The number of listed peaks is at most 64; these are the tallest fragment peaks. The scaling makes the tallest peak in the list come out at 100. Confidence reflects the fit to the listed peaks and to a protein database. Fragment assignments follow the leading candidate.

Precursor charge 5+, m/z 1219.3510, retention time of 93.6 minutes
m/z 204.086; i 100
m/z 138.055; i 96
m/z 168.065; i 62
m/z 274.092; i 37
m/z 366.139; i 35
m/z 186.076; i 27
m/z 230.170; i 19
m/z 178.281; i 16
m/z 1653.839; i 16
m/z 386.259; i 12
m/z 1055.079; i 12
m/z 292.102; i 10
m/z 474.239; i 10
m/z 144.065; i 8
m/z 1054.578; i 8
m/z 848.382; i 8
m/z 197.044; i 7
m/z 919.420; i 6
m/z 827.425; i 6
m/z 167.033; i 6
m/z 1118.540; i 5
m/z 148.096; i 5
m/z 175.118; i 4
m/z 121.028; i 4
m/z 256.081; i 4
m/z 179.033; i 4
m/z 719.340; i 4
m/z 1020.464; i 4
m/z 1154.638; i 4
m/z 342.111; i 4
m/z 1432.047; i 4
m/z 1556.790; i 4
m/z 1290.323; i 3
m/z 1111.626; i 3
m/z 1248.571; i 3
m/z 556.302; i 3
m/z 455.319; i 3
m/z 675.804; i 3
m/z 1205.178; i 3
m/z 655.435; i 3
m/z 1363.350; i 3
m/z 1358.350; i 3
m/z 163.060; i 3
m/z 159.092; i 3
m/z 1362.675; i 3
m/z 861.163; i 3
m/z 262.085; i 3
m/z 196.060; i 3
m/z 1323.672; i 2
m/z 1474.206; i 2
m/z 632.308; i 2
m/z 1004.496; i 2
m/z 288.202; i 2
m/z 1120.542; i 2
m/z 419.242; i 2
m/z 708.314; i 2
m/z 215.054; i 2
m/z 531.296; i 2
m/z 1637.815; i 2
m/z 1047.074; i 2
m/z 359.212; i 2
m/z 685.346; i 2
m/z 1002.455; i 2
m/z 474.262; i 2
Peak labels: nothing assigned
Best candidate: unknown
Measured neutral mass: 6091.719 Da

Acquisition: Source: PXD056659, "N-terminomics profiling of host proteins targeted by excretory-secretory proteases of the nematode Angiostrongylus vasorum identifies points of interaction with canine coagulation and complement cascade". The study covers Canis lupus familiaris and Angiostrongylus vasorum. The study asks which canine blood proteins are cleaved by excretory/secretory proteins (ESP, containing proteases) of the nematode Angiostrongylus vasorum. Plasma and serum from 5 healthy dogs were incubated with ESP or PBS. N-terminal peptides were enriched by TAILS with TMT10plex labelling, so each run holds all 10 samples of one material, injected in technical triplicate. Sample details: material: plasma (citrate); health: healthy; tmt channels: Angiostrongylus vasorum ESP-treated and PBS control, 5 dogs each; extract: post-polymer N-terminal peptides (TAILS). Protease for the digest: trypsin. Instrument: Orbitrap Fusion Lumos, HCD.